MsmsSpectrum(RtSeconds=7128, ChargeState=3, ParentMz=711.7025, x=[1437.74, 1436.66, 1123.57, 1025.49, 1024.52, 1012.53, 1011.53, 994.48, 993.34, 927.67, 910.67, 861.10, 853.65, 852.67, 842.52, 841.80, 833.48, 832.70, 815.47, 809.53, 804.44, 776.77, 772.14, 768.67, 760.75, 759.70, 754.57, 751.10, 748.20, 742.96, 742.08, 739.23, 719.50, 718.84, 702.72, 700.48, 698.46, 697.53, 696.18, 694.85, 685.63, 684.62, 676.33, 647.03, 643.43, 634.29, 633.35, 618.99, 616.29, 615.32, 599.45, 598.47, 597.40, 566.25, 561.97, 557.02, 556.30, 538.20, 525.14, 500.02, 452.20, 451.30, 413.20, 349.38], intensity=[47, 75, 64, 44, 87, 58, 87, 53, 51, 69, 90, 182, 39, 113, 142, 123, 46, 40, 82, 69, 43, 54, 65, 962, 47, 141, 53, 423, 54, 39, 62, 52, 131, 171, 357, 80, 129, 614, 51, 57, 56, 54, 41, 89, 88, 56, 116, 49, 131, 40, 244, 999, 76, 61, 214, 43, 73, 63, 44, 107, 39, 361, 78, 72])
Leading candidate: GANAVGYTNYPDNVVFK[TMTpro] (confidence 0.99)
PTMs: a TMTpro tag on K17
Precursor mass error: -0.3 ppm
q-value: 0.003
Protein match: Pyruvate carboxylase, mitochondrial (PC, P11498)
Location: 645-661
Observed mass: 2132.086 Da
Order taken from the database: G1-V5, G6-Y7, P11-D12, N13-V14
What each peak is: 349.38 -> y3++, 413.20 -> b5, 451.30 -> y1, 561.97 -> y7++, 598.47 -> y2, 599.45 -> y2 M+1, 615.32 -> b7-H2O, 616.29 -> b7-NH3, 633.35 -> b7, 634.29 -> b7 M+1, 643.43 -> y8++, 697.53 -> y3, 698.46 -> y3 M+1, 700.48 -> y9++, 718.84 -> b14++, 751.10 -> y10++, 759.70 -> b15-H2O++, 768.67 -> b15++, 841.80 -> b16++, 861.10 -> y12++, 910.67 -> y5, 1011.53 -> b10, 1012.53 -> b10 M+1, 1436.66 -> b14, 1437.74 -> b14 M+1

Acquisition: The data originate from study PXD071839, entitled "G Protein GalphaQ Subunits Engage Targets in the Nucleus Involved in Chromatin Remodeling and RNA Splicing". The biological material was derived from Homo sapiens. Experimental condition: strain: HEK293A; material: cells; extract: streptavidin pulldown of biotinylated proteins; multiplexed conditions: Galphaq(Q209L)-TurboID, Galphaq(wild type)-TurboID, TurboID-CaaX control. enzyme=trypsin. Instrument: Orbitrap Fusion (fragmentation by CID). Expect fragment mass errors of up to 0.5 m/z.